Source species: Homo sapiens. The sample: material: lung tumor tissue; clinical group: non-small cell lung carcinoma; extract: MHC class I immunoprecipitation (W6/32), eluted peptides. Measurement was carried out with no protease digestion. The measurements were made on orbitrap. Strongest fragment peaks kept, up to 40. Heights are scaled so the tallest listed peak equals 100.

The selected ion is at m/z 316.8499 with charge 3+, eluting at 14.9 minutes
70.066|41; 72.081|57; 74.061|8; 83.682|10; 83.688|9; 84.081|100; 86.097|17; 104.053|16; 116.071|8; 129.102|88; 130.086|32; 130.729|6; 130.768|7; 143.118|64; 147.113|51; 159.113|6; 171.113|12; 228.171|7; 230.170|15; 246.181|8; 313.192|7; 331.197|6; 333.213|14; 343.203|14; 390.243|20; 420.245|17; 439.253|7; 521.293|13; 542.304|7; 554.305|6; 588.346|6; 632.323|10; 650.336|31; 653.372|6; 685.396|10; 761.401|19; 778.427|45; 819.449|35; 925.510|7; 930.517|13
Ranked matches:
1. AVKETSSVK - 99%
Chemical formula: C40H73N11O15
Precursor mass error: -0.9 ppm
Intensity explained: 68%
Bonds covered: 8 of 8
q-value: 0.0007
From protein: CD99 antigen-like protein 2 (CD99L2, Q8TCZ2)
Organism: Homo sapiens
Observed mass: 947.528 Da
Order taken from the database: none
Peaks accounted for:
y1	147.113
y1 2+	74.061
y2	246.181
y3	333.213
y4	420.245
y5	521.293
y6	650.336
y7	778.427
y8 2+	439.253
b2	171.113
y1-H2O	129.102
y1-NH3	130.086
y2-H2O	228.171
y6-H2O	632.323
y7-NH3	761.401
a2	143.118
immonium V	72.081
immonium K-NH3	84.081